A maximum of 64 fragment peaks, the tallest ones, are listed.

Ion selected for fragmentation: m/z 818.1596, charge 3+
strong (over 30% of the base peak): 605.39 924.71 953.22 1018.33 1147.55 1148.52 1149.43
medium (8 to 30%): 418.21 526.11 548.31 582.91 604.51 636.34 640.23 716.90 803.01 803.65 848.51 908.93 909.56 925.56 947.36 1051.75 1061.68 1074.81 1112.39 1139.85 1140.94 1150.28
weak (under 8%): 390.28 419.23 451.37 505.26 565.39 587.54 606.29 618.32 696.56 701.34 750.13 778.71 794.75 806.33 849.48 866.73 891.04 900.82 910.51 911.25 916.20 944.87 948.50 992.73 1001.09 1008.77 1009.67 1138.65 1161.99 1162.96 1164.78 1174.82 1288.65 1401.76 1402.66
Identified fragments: -
Proposed sequence: unidentified
Measured neutral mass: 2451.457 Da

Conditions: Species of origin: Homo sapiens. Sample details: strain: HEK293A; material: cells; extract: streptavidin pulldown of biotinylated proteins; multiplexed conditions: Galphaq(Q209L)-TurboID, Galphaq(wild type)-TurboID, TurboID-CaaX control. Digestion was done with trypsin. Instrument used: Orbitrap Fusion. Fragmentation used: CID. Low-resolution MS/MS; allow 0.5 m/z on fragment masses.